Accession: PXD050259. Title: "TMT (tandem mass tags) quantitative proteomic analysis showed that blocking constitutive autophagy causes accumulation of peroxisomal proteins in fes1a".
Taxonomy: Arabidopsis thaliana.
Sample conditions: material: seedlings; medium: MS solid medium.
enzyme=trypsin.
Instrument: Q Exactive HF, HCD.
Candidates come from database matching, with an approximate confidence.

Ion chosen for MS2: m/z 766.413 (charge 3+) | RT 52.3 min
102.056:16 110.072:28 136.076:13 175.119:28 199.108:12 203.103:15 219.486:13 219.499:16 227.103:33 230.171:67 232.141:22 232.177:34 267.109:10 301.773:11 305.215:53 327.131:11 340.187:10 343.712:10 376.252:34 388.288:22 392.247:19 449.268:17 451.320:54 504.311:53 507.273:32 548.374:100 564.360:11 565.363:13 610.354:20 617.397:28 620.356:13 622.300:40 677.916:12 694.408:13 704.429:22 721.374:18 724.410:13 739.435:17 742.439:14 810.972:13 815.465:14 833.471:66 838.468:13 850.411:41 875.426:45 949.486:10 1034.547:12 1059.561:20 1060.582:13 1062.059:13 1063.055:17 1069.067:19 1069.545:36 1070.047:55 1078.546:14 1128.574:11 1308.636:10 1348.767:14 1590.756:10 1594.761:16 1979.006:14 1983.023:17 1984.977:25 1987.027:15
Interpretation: [TMTpro]-SDDVEVETELGRDPK[TMTpro]
Confidence: 99%
Modifications: a TMTpro tag on the N-terminus and a TMTpro tag on K15 | Molecular formula: C85[13C]14H163N21[15N]4O36 | Calculated mass: 2296.2044 Da | Share of listed intensity explained: 32% | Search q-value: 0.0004
Identified fragments: immonium E (102.056); intact tag (305.215); b1 (392.247); y1 (451.320); b2 (507.273); y2 (548.374); y8²⁺ (610.354); b3 (622.300); b4 (721.374); y10²⁺ (724.410); y12²⁺ (838.468); b5 (850.411); b13²⁺ (875.426); b6 (949.486); b9 (1308.636)
Probable co-eluting peptide: [TMTpro]-AQISEPELAAEHEEVK[TMTpro]ENK[TMTpro], 4+, precursor 766.67. Ions: b2 (504.311); y2 (565.363); b3 (617.397); y3 (694.408); b4 (704.429); b5 (833.471); b7 (1059.561)